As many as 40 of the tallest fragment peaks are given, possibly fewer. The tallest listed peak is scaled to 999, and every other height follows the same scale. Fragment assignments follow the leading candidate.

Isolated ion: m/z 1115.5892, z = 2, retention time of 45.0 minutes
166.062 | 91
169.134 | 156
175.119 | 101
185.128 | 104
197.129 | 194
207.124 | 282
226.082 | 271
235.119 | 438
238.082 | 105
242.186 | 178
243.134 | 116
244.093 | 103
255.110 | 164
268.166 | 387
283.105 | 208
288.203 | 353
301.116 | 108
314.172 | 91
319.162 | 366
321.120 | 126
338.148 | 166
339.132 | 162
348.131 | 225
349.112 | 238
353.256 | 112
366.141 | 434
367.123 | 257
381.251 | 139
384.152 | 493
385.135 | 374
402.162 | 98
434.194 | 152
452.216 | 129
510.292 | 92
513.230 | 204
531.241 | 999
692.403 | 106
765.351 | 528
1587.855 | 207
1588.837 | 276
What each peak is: 531.24 (y5), 765.35 (y7), 384.15 (b4-H2O), 235.12 (PH internal), 268.17 (PVA internal), 385.14 (b4-NH3), 319.16 (y3), 207.12 (PH-CO internal), 226.08 (b2-H2O), 283.11 (b3-H2O), 1587.86 (y15), 513.23 (y5-H2O), 197.13 (PV internal), 242.19 (LK internal), 169.13 (PV-CO internal), 434.19 (y4), 381.25 (PVAI internal), 243.13 (IE internal), 301.12 (b3), 185.13 (AI internal), 244.09 (b2), 402.16 (b4), 510.29 (PVAIE internal), 314.17 (AIE internal)
Candidates:
* ENGTLKPVAIELSLPHPDGDK - 90%
Molecular formula: C98H160N26O33
Calculated mass: 2229.1641 Da
Matched intensity: 67%
Measured neutral mass: 2229.164 Da
Residues the ladder does not order: E1-N2, L5-K6, P7-L14, P15-H16, G19-K21

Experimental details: Peptides were produced with trypsin as the protease. The experiment used HCD for fragmentation.